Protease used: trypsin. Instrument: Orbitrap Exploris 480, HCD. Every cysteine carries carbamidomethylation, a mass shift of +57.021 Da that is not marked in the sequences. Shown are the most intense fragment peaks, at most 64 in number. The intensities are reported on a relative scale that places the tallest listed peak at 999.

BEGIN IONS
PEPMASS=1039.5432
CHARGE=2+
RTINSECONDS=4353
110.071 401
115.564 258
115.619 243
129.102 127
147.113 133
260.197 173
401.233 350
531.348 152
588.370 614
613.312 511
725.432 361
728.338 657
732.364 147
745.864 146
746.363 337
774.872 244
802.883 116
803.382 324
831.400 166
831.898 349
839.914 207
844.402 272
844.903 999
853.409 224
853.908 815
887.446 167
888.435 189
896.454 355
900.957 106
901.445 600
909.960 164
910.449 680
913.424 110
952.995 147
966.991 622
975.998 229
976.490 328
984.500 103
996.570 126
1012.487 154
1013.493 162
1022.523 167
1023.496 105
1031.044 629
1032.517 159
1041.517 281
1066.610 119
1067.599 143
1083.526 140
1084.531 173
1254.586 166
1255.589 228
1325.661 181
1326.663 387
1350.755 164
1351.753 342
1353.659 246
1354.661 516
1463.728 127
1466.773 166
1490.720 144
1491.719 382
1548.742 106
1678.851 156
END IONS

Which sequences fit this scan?
#1 IMRPDDANVAGNVHGGTILK - 0.99

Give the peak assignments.
y1 = 147.113 | y2 = 260.197 | y5 = 531.348 | y6 = 588.370 | y7 = 725.432 | y11 = 1066.610 | y14 = 1350.755 | b3 = 401.233 | b5 = 613.312 | b6 = 728.338 | b8 = 913.424 | b9 = 1012.487 | b10 = 1083.526 | b12 = 1254.586 | b13 = 1353.659 | b14 = 1490.720 | b14^2+ = 745.864 | b16^2+ = 802.883 | b17^2+ = 853.409 | b18^2+ = 909.960 | y1-H2O = 129.102 | b17-H2O^2+ = 844.402 | b17-NH3^2+ = 844.903 | b18-H2O^2+ = 900.957 | b18-NH3^2+ = 901.445 | a9 = 984.500 | a13 = 1325.661 | precursor-NH3^2+ = 1031.044 | imm H = 110.071 | b9 iso1 = 1013.493 | b10 iso1 = 1084.531 | b12 iso1 = 1255.589

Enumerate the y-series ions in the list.
y1, y2, y5, y6, y7, y11 and y14.

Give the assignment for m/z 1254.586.
That's b12 at m/z 1254.586, in other words the first 12 residues (IMRPDDANVAGN), charge 1+.

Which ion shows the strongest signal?
You are looking at b17-NH3^2+ at m/z 844.903, which corresponds to the first 17 residues (IMRPDDANVAGNVHGGT), charge 2+ after loss of ammonia.